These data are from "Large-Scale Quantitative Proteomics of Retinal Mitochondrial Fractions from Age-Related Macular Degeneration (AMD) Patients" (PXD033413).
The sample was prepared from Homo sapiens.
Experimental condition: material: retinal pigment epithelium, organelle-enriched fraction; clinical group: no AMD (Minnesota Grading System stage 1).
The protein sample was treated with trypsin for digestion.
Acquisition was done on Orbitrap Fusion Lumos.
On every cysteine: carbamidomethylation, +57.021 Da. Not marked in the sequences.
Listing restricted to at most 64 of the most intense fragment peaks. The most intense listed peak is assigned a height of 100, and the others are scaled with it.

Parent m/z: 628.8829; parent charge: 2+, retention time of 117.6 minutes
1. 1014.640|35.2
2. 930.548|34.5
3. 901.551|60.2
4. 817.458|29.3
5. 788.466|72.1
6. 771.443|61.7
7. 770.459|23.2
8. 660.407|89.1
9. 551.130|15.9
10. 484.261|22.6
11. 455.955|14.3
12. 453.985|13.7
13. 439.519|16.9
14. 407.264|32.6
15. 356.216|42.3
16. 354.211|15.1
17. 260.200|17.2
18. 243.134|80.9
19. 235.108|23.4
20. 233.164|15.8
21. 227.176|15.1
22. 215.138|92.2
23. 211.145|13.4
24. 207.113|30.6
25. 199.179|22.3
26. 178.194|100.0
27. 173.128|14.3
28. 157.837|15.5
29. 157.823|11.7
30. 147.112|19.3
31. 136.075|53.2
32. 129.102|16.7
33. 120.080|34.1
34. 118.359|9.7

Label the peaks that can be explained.
147.112 y1+ +K | 407.264 y3+ +FI | 660.407 y6+ +GPV | 788.466 y7+ +Q | 901.551 y8+ +L | 1014.640 y9+ +L | 243.134 b2+ +EL | 356.216 b3+ +L | 129.102 y1-H2O+ | 771.443 y7-NH3+ | 215.138 a2+ | 199.179 int(LL-CO) | 227.176 int(LL) | 120.080 Imm-F

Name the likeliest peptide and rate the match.
1. ELLLQGPVFIK (high, 99%)

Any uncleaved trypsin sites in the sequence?
Zero.

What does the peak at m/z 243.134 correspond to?
The identity of the m/z 243.134 peak is b2+: the first 2 residues (EL), charge 1+.

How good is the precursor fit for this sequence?
-2.2 ppm, based on a calculated m/z of 628.8843.